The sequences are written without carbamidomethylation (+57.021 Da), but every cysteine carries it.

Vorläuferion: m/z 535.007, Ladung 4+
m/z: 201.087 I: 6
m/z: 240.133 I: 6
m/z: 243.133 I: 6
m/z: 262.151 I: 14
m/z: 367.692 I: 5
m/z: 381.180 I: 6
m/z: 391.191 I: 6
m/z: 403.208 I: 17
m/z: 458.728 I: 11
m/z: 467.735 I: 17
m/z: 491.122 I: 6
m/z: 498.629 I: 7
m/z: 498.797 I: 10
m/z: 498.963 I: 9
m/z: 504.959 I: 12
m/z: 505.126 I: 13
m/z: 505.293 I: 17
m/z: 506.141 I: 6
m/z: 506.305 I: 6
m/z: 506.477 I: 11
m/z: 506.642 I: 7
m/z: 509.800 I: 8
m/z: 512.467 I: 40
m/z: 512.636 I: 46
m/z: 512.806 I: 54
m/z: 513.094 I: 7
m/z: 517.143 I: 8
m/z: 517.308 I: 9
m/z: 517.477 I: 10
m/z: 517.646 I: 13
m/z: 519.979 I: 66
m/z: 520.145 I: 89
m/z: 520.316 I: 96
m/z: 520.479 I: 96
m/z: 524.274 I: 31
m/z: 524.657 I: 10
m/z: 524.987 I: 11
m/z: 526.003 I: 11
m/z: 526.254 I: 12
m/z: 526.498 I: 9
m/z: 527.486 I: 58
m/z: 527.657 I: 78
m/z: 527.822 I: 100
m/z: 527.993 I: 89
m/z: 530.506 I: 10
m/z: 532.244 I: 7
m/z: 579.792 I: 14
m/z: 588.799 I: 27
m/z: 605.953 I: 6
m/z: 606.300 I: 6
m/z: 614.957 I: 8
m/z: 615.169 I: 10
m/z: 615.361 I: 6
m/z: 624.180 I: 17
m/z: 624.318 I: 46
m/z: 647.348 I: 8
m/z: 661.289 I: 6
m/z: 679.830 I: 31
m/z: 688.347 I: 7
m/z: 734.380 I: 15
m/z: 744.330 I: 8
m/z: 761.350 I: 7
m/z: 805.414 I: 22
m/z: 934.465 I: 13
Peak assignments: [(240.133, "b(2)+"), (262.151, "y(2)+"), (367.692, "y(6)++"), (391.191, "y(3)+"), (403.208, "y(7)++"), (458.728, "y(8)-H2O++"), (467.735, "y(8)++"), (524.274, "y(9)++"), (530.506, "p-H2O++++"), (532.244, "b(4)+"), (579.792, "y(10)-H2O++"), (588.799, "y(10)++"), (624.318, "y(11)++"), (647.348, "y(5)+"), (661.289, "b(5)+"), (679.830, "y(12)-NH3++"), (688.347, "y(12)++"), (734.380, "y(6)+"), (744.330, "b(6)-H2O+"), (805.414, "y(7)+"), (934.465, "y(8)+")]
Putative peptide: (-17.03)-QKYEETQAELEASQKESR
Conf.: 99%
Alternatives: -
Matched intensity: 23% | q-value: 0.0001 | From protein: Myosin-4 (Myh4, Q5SX39) | Position in protein: 1462-1479 | Observed mass: 2135.999 Da | Order not fixed by the main ion series: Q1-K2, Y3-E4, Q14-K15, S17-R18

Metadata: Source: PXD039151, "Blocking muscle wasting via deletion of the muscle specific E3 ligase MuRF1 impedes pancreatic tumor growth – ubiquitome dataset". The sample under study is from Mus musculus. Tibialis anterior muscles pooled per group (3-6 mice), proteins extracted and trypsin digested, diGly (K-ε-GG) peptides enriched with the PTMScan Ubiquitin Remnant Motif kit, LC-MS/MS on Orbitrap Fusion Lumos. Recorded for this sample: material: tibialis anterior muscle (pooled); extract: diGly (K-ε-GG) ubiquitin remnant peptide enrichment. The enzyme used for digestion was trypsin. Spectra were recorded on Orbitrap Fusion Lumos using HCD fragmentation.